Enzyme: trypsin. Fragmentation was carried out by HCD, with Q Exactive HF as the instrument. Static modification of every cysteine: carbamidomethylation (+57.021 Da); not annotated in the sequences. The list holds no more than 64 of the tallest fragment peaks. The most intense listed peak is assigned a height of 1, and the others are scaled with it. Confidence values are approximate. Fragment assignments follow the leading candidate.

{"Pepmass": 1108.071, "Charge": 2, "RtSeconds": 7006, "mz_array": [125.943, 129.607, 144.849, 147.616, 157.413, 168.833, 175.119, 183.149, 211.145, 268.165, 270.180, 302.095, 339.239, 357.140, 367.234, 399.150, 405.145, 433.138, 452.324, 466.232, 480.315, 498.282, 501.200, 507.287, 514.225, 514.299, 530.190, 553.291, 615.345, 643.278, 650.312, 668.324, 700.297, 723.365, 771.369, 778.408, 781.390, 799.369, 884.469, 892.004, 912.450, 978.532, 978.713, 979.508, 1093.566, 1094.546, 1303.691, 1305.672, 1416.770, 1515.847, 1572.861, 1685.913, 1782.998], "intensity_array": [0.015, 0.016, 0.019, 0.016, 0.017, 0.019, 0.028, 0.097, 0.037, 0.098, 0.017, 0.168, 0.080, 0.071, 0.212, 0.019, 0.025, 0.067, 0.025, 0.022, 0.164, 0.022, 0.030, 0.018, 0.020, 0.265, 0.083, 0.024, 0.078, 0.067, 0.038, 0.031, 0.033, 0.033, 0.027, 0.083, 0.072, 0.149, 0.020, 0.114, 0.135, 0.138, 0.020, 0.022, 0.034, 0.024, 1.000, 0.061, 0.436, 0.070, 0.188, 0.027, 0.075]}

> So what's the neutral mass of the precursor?
In daltons, 2214.127, from (m/z − 1.00728) × 2.

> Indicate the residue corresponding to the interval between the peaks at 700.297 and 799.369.
The gap amounts to 99.072; the matching residue is valine (V) at residue mass 99.068.

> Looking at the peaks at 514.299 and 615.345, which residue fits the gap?
Measured gap 101.046 versus residue mass 101.048: a match to threonine (T).

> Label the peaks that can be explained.
175.12 = y1 +R; 514.30 = y4 +PIE; 615.35 = y5 +T; 778.41 = y6 +Y; 978.53 = y8 +SI; 1303.69 = y11 +PID; 1416.77 = y12 +L; 1515.85 = y13 +V; 1572.86 = y14 +G; 1783.00 = y16 +PI; 892.00 = y16++; 302.10 = b3 +ADD; 433.14 = b4 +M; 530.19 = b5 +P; 643.28 = b6 +I; 700.30 = b7 +G; 799.37 = b8 +V; 912.45 = b9 +L; 405.15 = a4; 771.37 = a8; 183.15 = int(PI-CO); 211.15 = int(PI); 268.17 = int(PIG); 270.18 = int(IGV); 367.23 = int(PIGV); 480.32 = int(PIGVL)

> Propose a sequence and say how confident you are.
ADDMPIGVLPIDSIYTPIER
Est. probability: 0.99

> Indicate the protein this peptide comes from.
DNA-directed RNA polymerase subunit alpha (rpoA, A0A3Q8CE80, Liquorilactobacillus nagelii), residues 156 to 175; it is shared, with other genes numbering 1.

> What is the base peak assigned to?
m/z 1303.691 represents y11, namely the last 11 residues (PIDSIYTPIER), charge 1+.

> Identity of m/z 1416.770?
The signal at m/z 1416.770 is annotated y12: the last 12 residues (LPIDSIYTPIER), charge 1+.

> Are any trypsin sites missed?
No missed sites.